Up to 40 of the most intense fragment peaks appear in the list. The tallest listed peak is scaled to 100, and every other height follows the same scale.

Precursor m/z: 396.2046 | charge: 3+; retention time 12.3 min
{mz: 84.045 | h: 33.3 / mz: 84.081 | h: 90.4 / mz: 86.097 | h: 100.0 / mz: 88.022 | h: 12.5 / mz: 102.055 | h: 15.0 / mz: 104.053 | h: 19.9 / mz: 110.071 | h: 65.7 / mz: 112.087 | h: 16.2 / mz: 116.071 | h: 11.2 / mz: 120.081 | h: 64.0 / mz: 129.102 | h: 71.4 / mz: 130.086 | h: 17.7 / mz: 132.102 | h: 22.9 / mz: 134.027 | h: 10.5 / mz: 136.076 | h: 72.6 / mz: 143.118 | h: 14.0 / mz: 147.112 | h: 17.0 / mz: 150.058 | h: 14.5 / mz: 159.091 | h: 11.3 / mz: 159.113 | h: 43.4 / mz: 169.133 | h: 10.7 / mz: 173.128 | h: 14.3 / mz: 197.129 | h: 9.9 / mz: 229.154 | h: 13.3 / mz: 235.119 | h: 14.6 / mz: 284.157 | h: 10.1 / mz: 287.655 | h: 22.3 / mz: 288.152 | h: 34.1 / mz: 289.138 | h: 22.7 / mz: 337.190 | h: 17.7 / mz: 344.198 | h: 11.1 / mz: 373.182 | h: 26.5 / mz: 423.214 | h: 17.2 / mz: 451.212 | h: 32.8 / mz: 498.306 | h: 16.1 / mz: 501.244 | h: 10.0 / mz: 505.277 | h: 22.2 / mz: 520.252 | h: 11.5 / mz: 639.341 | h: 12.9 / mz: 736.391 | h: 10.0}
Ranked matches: {"RMYPHRPVM": "probable"}
Calculated mass: 1185.5899 Da
Bond coverage: 4 of 8
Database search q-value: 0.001
Precursor neutral mass: 1185.592 Da
Labelled peaks: 104.05: imm M, 110.07: imm H, 112.09: imm R-NH3, 136.08: imm Y, 150.06: y1, 288.15: b2, 423.21: a3, 451.21: b3, 639.34: y5, 736.39: y6

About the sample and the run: Source organism: Homo sapiens. Experimental condition: material: kidney tumour tissue; clinical group: renal cell carcinoma; extract: HLA class I immunopeptides (W6/32 immunoprecipitation); fraction: 1. The peptides under study were measured in the absence of a protease digestion step. Instrument = Q Exactive HF.